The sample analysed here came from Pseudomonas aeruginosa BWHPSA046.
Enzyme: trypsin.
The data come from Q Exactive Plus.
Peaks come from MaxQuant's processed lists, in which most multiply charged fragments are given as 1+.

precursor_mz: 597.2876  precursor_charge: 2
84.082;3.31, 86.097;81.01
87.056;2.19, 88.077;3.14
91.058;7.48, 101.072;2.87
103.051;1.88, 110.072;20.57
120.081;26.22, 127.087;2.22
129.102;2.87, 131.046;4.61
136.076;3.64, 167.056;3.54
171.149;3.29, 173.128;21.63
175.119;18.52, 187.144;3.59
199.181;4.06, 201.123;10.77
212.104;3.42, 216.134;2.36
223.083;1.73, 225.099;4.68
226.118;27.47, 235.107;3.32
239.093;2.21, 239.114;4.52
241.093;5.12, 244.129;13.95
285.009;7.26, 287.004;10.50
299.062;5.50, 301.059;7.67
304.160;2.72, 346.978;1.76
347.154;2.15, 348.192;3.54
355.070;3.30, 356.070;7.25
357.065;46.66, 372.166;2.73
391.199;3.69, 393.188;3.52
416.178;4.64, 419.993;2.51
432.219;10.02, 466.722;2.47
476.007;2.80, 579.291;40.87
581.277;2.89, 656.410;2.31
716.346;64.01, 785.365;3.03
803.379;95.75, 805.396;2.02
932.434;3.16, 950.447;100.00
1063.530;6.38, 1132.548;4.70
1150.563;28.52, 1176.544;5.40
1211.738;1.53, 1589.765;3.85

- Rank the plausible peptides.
  (carb)-SIFSHFQER
Assignment confidence: 0.85

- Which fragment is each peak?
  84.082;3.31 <unknown>, 86.097;81.01 <immonium L/I>
87.056;2.19 <unknown>, 88.077;3.14 <unknown>
91.058;7.48 <unknown>, 101.072;2.87 <immonium Q>
103.051;1.88 <a1+>, 110.072;20.57 <immonium H>
120.081;26.22 <immonium F>, 127.087;2.22 <unknown>
129.102;2.87 <unknown>, 131.046;4.61 <b1+>
136.076;3.64 <unknown>, 167.056;3.54 <unknown>
171.149;3.29 <unknown>, 173.128;21.63 <unknown>
175.119;18.52 <y1+>, 187.144;3.59 <unknown>
199.181;4.06 <unknown>, 201.123;10.77 <unknown>
212.104;3.42 <unknown>, 216.134;2.36 <a2+>
223.083;1.73 <unknown>, 225.099;4.68 <int. SH>
226.118;27.47 <b2-H2O+>, 235.107;3.32 <int. FS>
239.093;2.21 <unknown>, 239.114;4.52 <unknown>
241.093;5.12 <unknown>, 244.129;13.95 <b2+>
285.009;7.26 <unknown>, 287.004;10.50 <unknown>
299.062;5.50 <unknown>, 301.059;7.67 <unknown>
304.160;2.72 <y2+>, 346.978;1.76 <unknown>
347.154;2.15 <unknown>, 348.192;3.54 <int. IFS>
355.070;3.30 <unknown>, 356.070;7.25 <unknown>
357.065;46.66 <unknown>, 372.166;2.73 <int. FSH>
391.199;3.69 <b3+>, 393.188;3.52 <y6-H2O++>
416.178;4.64 <unknown>, 419.993;2.51 <unknown>
432.219;10.02 <y3+>, 466.722;2.47 <y7-H2O++>
476.007;2.80 <unknown>, 579.291;40.87 <y4+>
581.277;2.89 <unknown>, 656.410;2.31 <unknown>
716.346;64.01 <y5+>, 785.365;3.03 <y6-H2O+>
803.379;95.75 <y6+>, 805.396;2.02 <unknown>
932.434;3.16 <y7-H2O+>, 950.447;100.00 <y7+>
1063.530;6.38 <y8+>, 1132.548;4.70 <unknown>
1150.563;28.52 <unknown>, 1176.544;5.40 <unknown>
1211.738;1.53 <unknown>, 1589.765;3.85 <unknown>

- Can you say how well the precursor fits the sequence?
  From the calculated m/z, 597.2885, an error of -1.6 ppm follows.

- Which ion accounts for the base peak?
  The ion y7+ accounts for m/z 950.447: the last 7 residues (FSHFQER), charge 1+.

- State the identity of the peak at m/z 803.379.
  At m/z 803.379: y6+, corresponding to the last 6 residues (SHFQER), charge 1+.

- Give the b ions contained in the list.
  b1, b2 and b3.